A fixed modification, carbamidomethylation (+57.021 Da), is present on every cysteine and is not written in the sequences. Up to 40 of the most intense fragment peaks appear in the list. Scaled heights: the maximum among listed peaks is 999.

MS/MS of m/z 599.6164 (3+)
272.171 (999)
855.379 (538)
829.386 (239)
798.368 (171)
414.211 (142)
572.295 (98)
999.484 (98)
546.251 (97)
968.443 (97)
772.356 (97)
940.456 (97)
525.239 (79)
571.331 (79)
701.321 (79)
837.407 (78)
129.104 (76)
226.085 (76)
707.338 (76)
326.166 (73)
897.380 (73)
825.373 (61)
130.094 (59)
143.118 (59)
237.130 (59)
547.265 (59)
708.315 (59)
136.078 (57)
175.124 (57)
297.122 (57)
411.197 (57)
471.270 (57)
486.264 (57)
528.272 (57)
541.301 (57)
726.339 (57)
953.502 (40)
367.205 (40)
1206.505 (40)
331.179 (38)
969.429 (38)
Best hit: SSHVNCIGIGAENADPR (confidence 99%)
Mods: only the fixed ones | Formula: C72H117N25O27S | Calculated monoisotopic mass: 1795.8271 Da | Explained intensity: 53% | Bond coverage: 8 of 16 | Order not shown by the fragments: S1-V4, C6-I7, E12-D15, P16-R17
Peak assignments: y2 272.171; y6 701.321; y7 772.356; y8 829.386; y10 999.484; b4 411.197; b5 525.239; b7 798.368; b8 855.379

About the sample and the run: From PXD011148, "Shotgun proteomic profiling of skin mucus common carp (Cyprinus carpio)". Taxon: Cyprinus carpio. Sample details: material: skin mucus; treatment: non-exposed control; group: non-exposed control. The protease here was trypsin. Tandem mass spectra were obtained on TripleTOF 5600.